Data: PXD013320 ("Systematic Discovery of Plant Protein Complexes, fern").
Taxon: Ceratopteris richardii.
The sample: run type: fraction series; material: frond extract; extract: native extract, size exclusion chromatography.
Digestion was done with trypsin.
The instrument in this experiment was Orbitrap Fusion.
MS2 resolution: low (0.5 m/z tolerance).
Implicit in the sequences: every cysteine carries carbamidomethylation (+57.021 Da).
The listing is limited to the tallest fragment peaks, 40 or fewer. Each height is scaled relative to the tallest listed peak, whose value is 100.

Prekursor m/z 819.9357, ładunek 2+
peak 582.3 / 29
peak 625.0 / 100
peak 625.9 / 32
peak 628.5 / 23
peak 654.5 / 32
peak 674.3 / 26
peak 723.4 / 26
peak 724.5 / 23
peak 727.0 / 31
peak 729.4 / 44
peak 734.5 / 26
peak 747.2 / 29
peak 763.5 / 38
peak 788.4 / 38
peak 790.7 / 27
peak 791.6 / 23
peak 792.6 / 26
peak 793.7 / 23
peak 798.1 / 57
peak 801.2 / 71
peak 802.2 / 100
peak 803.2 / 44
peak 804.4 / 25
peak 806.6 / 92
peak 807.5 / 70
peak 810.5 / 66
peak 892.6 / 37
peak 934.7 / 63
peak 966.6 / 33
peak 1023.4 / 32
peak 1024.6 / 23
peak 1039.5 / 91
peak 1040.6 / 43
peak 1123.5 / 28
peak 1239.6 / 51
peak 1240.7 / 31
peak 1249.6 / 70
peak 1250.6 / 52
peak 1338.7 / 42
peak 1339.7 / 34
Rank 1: YHVSIFYTAPTAIR
Certainty: 0.90
Cleavages seen: 6 of 13
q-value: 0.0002
Organism: Ceratopteris richardii
Stretches of unproven order: Y1-H2, S4-I5, A9-R14
Ions assigned: 628.5: y6 | 729.4: y7 | 892.6: y8 | 1039.5: y9 | 1239.6: y11 | 1338.7: y12 | 747.2: b6 | 582.3: b5-H2O | 1040.6: y9 iso1 | 1240.7: y11 iso1 | 1339.7: y12 iso1